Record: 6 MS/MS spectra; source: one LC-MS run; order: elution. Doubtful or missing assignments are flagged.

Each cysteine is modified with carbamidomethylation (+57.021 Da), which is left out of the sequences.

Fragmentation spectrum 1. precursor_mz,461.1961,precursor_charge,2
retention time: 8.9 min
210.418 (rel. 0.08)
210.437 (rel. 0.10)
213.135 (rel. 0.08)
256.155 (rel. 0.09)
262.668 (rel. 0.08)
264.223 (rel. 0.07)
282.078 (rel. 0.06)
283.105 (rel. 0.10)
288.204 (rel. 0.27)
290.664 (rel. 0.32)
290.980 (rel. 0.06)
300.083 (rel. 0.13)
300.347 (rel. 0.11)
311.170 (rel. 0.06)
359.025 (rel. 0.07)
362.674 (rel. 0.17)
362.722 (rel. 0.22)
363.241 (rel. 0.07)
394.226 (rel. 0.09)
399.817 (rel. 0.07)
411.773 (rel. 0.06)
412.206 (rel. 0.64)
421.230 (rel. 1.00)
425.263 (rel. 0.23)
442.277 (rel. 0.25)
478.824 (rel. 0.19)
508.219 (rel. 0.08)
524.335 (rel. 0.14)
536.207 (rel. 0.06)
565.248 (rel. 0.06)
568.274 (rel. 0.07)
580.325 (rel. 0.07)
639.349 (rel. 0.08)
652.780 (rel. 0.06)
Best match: S(+79.97)DDVHLR
Confidence: 99%
PTMs: phosphorylation on S1; From protein: Lysine-specific demethylase 2B (KDM2B, Q8NHM5); Residues: 795-801
Ion assignments: [(262.668, "y4²⁺"), (288.204, "y2"), (300.083, "b3-H3PO4"), (412.206, "prec-H3PO4²⁺"), (425.263, "y3"), (524.335, "y4"), (536.207, "b5-H3PO4"), (639.349, "y5")]

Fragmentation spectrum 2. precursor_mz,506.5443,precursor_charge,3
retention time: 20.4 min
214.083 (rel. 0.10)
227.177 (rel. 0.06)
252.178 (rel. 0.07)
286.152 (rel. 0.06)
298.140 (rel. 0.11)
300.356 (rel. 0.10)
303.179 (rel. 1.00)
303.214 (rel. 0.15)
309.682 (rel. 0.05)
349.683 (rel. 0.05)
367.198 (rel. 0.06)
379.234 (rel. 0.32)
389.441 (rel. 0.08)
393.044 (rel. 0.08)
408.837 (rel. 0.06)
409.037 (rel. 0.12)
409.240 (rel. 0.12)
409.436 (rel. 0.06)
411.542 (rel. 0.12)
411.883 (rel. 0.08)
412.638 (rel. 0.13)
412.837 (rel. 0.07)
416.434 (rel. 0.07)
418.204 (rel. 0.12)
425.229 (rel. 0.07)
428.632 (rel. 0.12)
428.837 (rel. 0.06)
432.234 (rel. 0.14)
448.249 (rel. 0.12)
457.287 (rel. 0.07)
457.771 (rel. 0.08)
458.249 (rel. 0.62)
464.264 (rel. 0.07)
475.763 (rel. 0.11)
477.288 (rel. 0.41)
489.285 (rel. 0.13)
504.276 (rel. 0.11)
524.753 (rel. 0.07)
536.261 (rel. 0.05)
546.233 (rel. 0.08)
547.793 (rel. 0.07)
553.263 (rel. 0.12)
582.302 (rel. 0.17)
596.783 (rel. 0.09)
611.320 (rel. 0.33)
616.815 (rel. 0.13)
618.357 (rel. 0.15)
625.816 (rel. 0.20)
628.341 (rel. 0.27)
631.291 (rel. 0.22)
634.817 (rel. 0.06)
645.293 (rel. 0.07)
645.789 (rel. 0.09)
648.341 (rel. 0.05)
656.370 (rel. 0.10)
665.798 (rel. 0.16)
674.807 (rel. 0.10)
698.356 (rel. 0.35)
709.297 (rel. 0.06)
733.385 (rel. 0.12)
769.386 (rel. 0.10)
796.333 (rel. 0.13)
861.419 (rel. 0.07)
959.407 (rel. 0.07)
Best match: ASS(+79.97)SGPRS(+79.97)PLDQR
Confidence: 90%
Close rivals: AS(+79.97)SSGPRS(+79.97)PLDQR (5%)
Same sequence; the site is what is uncertain.
PTMs: phosphorylation on S3 and phosphorylation on S8; From protein: Chromodomain-helicase-DNA-binding protein 1 (CHD1, O14646); Residues: 1670-1682
Ion assignments, assuming the first: [(286.152, "y2-NH3"), (303.179, "y2"), (418.204, "y3"), (475.763, "y8-H3PO4²⁺"), (504.276, "y9-H3PO4²⁺"), (524.753, "y8²⁺"), (547.793, "y10-H3PO4²⁺"), (553.263, "y9²⁺"), (596.783, "y10²⁺"), (611.320, "y5-NH3"), (628.341, "y5"), (631.291, "y11-H3PO4²⁺"), (674.807, "y12-H3PO4²⁺")]

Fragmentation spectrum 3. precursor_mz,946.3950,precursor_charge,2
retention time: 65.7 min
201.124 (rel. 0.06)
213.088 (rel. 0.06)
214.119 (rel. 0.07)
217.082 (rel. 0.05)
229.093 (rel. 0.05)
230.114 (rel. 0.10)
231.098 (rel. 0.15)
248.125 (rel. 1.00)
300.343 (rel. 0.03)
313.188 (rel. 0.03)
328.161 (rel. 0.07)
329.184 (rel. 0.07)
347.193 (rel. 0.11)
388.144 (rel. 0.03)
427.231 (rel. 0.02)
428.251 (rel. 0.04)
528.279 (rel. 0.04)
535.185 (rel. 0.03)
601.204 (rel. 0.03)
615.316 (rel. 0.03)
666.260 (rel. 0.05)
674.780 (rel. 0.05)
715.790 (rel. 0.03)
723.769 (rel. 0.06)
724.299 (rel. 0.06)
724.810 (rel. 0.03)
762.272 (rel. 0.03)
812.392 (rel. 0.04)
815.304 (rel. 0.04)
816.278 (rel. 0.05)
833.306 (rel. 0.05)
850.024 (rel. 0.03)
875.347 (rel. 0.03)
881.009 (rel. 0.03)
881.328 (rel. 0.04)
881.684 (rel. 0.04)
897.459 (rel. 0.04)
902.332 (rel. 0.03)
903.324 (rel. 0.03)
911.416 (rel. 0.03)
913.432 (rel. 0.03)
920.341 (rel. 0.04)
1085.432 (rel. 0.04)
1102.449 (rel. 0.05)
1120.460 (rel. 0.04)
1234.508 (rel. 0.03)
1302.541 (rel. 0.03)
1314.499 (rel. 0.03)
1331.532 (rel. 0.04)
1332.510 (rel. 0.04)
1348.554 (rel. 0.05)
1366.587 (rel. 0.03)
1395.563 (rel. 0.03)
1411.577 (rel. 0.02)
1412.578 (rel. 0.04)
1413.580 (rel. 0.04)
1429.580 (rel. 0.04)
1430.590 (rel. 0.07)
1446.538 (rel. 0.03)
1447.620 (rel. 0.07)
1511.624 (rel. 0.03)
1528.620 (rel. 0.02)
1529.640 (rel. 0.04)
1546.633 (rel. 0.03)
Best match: SENGM(+15.99)TGS(+79.97)ASSLNNVVTQ
Confidence: 45%
Close rivals: SENGM(+15.99)TGSAS(+79.97)SLNNVVTQ (20%); SENGM(+15.99)TGSASS(+79.97)LNNVVTQ (15%); SENGM(+15.99)T(+79.97)GSASSLNNVVTQ (15%)
Same sequence; the site is what is uncertain.
From protein: FSD1-like protein (FSD1L, Q9BXM9); Residues: 513-530
Ion assignments, assuming the first: [(201.124, "int(SL)"), (214.119, "int(NV)"), (217.082, "b2"), (229.093, "int(NN)"), (230.114, "y2-H2O"), (231.098, "y2-NH3"), (248.125, "y2"), (313.188, "int(NVV)"), (328.161, "int(NNV)"), (329.184, "y3-H2O"), (347.193, "y3"), (388.144, "b4"), (427.231, "int(NNVV)"), (428.251, "y4-H2O"), (535.185, "b5"), (762.272, "b8-H3PO4"), (833.306, "b9-H3PO4"), (920.341, "b10-H3PO4"), (1120.460, "b12-H3PO4"), (1234.508, "b13-H3PO4"), (1348.554, "b14-H3PO4"), (1446.538, "b14"), (1447.620, "b15-H3PO4")]

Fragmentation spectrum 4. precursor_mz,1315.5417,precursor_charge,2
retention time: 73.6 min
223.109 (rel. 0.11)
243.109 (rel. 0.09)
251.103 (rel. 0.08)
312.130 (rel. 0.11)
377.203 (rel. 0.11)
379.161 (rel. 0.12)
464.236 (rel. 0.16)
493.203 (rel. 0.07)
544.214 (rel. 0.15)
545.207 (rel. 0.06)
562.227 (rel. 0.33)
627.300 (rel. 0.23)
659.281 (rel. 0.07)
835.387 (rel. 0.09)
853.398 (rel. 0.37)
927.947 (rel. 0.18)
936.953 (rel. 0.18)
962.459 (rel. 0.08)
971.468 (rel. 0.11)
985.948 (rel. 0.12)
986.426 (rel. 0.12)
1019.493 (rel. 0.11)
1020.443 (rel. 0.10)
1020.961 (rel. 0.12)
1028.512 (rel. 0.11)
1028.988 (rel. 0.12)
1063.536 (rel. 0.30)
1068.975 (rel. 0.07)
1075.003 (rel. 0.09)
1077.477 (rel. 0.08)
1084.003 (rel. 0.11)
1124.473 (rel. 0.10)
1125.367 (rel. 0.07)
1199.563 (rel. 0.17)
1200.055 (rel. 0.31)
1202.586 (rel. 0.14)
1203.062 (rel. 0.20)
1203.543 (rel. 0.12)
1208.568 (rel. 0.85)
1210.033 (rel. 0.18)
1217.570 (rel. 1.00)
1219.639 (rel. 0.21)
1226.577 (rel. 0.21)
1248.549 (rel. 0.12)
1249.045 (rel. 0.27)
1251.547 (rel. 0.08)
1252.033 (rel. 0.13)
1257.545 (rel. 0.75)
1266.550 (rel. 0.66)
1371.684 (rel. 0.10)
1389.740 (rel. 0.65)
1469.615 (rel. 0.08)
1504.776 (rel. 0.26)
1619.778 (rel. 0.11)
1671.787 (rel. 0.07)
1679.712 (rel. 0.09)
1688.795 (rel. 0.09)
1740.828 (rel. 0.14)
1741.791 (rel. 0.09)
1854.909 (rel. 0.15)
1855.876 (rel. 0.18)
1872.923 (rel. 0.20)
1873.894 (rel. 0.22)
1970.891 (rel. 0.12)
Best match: SYQNS(+79.97)PSS(+79.97)DDGIRPLPEYSTEK
Confidence: 65%
Close rivals: SYQNS(+79.97)PS(+79.97)SDDGIRPLPEYSTEK (30%)
Same sequence; the site is what is uncertain.
From protein: Mediator of RNA polymerase II transcription subunit 1 (MED1, Q15648); Residues: 1475-1496
Ion assignments, assuming the first: [(223.109, "a2"), (243.109, "int(QN)"), (251.103, "b2"), (377.203, "y3"), (379.161, "b3"), (464.236, "y4"), (493.203, "b4"), (562.227, "b5-H3PO4"), (627.300, "y5"), (659.281, "b6-H3PO4"), (835.387, "y7-H2O"), (853.398, "y7"), (936.953, "y17-H3PO4²⁺"), (985.948, "y17²⁺"), (1020.443, "y18-H3PO4²⁺"), (1063.536, "y9"), (1077.477, "y19-H3PO4²⁺"), (1202.586, "y10-NH3"), (1219.639, "y10"), (1266.550, "prec-H3PO4²⁺"), (1389.740, "y12"), (1504.776, "y13"), (1619.778, "y14"), (1679.712, "b15-H3PO4"), (1688.795, "y15-H3PO4"), (1872.923, "y17-H3PO4"), (1970.891, "y17")]

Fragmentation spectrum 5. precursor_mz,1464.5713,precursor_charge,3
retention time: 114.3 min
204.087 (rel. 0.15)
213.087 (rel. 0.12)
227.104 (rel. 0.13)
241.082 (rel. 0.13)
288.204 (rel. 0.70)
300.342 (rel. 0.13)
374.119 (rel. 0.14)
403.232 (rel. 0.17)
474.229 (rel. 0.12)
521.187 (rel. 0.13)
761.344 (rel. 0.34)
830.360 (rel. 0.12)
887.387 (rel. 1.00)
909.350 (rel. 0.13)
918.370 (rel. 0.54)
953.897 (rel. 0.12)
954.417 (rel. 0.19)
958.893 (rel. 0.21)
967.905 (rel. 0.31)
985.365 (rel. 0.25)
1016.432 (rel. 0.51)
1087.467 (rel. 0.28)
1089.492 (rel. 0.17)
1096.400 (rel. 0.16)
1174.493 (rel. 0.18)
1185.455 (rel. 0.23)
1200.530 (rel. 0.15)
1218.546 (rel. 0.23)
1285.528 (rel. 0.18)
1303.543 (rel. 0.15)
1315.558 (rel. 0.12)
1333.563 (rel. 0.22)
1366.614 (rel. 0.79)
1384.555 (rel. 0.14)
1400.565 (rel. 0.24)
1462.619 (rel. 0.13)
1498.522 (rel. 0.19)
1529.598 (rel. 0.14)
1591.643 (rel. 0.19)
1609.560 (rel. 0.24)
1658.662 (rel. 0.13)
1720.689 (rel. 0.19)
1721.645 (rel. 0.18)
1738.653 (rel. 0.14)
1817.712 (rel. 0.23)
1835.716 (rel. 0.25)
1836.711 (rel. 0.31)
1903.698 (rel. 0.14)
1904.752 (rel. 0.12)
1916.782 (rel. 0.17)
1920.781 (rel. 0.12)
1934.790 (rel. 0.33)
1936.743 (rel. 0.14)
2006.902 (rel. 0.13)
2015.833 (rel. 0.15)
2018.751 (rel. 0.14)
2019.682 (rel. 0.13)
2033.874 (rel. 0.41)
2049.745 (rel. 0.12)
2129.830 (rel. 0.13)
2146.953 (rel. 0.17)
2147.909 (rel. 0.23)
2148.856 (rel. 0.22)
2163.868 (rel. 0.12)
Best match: EMGSQEGTRLEDEEEDVVIEDFEEDS(+79.97)EAEGS(+79.97)GGEDDIR
Confidence: 99%
PTMs: phosphorylation on S26 and phosphorylation on S31; From protein: Telomerase-binding protein EST1A (SMG6, Q86US8); Residues: 1166-1203
Ion assignments: [(288.204, "y2"), (374.119, "int(EDE)"), (403.232, "y3"), (521.187, "int(EDFE)"), (761.344, "y7"), (830.360, "y8-H3PO4"), (887.387, "y9-H3PO4"), (909.350, "b16-H2O²⁺"), (918.370, "b16²⁺"), (958.893, "b17-H2O²⁺"), (967.905, "b17²⁺"), (985.365, "y9"), (1016.432, "y10-H3PO4"), (1087.467, "y11-H3PO4"), (1089.492, "b10"), (1096.400, "y10-H2O"), (1185.455, "y11"), (1200.530, "b11-H2O"), (1218.546, "b11"), (1315.558, "b12-H2O"), (1333.563, "b12"), (1462.619, "b13"), (1498.522, "y14-H3PO4"), (1591.643, "b14"), (1720.689, "b15"), (1817.712, "b16-H2O"), (1835.716, "b16"), (1836.711, "b16+i"), (1903.698, "y17-H3PO4"), (1916.782, "b17-H2O"), (1934.790, "b17"), (2015.833, "b18-H2O"), (2018.751, "y18-H3PO4"), (2033.874, "b18"), (2146.953, "b19")]

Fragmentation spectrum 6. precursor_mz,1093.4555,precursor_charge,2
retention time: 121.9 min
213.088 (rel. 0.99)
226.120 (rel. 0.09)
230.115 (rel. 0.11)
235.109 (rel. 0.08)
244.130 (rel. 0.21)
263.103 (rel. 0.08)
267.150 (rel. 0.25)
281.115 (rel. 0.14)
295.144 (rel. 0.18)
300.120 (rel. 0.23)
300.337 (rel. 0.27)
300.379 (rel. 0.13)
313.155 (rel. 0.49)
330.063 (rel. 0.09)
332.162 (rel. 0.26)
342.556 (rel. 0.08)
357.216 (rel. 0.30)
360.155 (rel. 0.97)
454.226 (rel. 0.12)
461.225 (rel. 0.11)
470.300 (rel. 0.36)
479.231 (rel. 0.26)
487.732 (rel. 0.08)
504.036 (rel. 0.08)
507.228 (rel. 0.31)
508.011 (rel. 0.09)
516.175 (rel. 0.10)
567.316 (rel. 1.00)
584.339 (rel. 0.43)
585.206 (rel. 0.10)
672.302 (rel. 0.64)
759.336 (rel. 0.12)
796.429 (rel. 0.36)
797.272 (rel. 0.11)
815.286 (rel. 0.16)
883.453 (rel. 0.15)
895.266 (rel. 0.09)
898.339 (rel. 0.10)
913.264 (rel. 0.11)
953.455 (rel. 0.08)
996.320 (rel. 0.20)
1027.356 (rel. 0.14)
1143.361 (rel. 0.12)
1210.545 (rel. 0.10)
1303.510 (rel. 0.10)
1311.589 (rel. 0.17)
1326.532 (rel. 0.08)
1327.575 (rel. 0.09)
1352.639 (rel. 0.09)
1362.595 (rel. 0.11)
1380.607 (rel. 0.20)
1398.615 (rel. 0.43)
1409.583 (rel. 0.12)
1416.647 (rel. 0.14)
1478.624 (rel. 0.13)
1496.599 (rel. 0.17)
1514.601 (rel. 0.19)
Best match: KDILNPDSS(+79.97)M(+15.99)ETSPDFFF
Confidence: 95%
PTMs: phosphorylation on S9 and oxidation on M10; From protein: Gamma-interferon-inducible protein 16 (IFI16, Q16666); Residues: 768-785
Ion assignments: [(226.120, "b2-H2O"), (244.130, "b2"), (295.144, "y2-H2O"), (300.120, "int(PDS)"), (313.155, "y2"), (357.216, "b3"), (360.155, "int(PDF)"), (470.300, "b4"), (507.228, "int(PDFF)"), (567.316, "b5-NH3"), (584.339, "b5"), (672.302, "y5"), (759.336, "y6"), (796.429, "b7"), (883.453, "b8"), (1326.532, "b11"), (1409.583, "b12-H2O"), (1416.647, "b13-H3PO4"), (1496.599, "b13-H2O"), (1514.601, "b13")]

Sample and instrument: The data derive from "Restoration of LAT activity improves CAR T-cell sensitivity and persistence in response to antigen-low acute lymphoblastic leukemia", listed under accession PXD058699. Organism(s): Homo sapiens. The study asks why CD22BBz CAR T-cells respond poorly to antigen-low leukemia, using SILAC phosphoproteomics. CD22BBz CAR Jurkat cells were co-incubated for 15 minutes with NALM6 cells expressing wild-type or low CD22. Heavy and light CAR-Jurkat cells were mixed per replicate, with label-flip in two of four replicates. Sample conditions: strain: Jurkat (CD22BBz CAR clone) co-incubated with NALM6; material: cells; time: 15 min co-incubation; extract: phosphopeptides (TiO2 and Fe-NTA enrichment); fraction: high pH fraction 6. Cleavage enzyme: trypsin. Mass spectrometer Q Exactive HF-X, fragmentation HCD.